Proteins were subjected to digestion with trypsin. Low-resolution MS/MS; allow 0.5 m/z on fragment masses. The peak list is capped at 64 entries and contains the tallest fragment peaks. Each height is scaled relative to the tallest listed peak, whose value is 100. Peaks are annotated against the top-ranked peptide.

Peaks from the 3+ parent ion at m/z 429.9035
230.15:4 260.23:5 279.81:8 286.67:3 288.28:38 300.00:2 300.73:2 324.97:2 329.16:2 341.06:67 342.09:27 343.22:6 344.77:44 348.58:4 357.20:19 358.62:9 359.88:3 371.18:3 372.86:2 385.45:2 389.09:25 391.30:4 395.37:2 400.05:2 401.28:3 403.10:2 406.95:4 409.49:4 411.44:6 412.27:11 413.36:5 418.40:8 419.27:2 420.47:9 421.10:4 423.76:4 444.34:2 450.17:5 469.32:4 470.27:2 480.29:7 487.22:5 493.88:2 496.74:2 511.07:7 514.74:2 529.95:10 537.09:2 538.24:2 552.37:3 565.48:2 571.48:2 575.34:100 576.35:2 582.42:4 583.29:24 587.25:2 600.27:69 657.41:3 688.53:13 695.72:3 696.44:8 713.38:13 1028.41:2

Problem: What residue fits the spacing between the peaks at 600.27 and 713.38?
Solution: Difference 113.11, in line with leucine or isoleucine (L/I) (residue mass 113.08).

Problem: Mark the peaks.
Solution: 260.23 y2 +IK, 389.09 y3 +E, 575.34 y4 +W, 288.28 y4^2, 688.53 y5 +I, 344.77 y5^2, 401.28 y6^2 +L, 480.29 y8^2 +TG, 529.95 y9^2 +V, 230.15 b2 +DN, 329.16 b3 +V, 487.22 b5 +TG, 600.27 b6 +L, 300.73 b6^2, 713.38 b7 +I, 357.20 b7^2, 1028.41 b9 +WE, 514.74 b9^2, 571.48 b10^2 +I, 412.27 b4-H2O, 583.29 b6-NH3, 576.35 y4 13C

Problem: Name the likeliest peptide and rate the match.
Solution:
1. DNVTGLIWEIK: 0.99

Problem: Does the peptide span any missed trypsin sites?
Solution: None were missed.

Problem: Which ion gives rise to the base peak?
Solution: Identity of m/z 575.34: y4 - the last 4 residues (WEIK), charge 1+.

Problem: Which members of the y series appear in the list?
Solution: y2, y3, y4, y5, y6, y8 and y9.

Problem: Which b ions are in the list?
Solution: b2, b3, b5, b6, b7, b9 and b10.